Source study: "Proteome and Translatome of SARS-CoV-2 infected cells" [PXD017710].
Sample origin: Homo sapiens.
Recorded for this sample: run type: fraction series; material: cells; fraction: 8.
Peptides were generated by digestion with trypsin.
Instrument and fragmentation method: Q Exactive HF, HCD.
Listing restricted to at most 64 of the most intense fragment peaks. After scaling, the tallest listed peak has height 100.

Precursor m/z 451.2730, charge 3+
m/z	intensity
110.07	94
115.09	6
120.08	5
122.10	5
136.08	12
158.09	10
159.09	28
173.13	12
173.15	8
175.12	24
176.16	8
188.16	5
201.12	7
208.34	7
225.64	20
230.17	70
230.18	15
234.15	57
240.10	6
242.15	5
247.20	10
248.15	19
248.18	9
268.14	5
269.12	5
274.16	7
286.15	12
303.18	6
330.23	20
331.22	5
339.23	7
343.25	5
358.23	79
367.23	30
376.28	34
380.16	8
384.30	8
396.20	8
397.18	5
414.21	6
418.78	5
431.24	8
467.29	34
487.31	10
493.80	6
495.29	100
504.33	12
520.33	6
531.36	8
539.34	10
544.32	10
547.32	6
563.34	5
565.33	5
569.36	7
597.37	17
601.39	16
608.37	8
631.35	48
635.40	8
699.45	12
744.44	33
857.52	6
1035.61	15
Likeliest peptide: (+229.16)-QHLLSLQQR - high, 99%
Chemical formula: C56[13C]4H103N18[15N]O16
Error: +2.7 ppm
Cleavages seen: 8 of 8
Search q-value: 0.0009
Observed mass: 1350.797 Da
Interpreted peaks: 175.12 [y1], 303.18 [y2], 431.24 [y3], 544.32 [y4], 631.35 [y5], 744.44 [y6], 857.52 [y7], 358.23 [b1], 495.29 [b2], 248.15 [b2++], 608.37 [b3], 158.09 [y1-NH3], 286.15 [y2-NH3], 414.21 [y3-NH3], 330.23 [a1], 467.29 [a2], 173.13 [int. LS-CO], 201.12 [int. LS], 242.15 [int. LQ], 110.07 [immonium H], 230.17 [cleaved tag]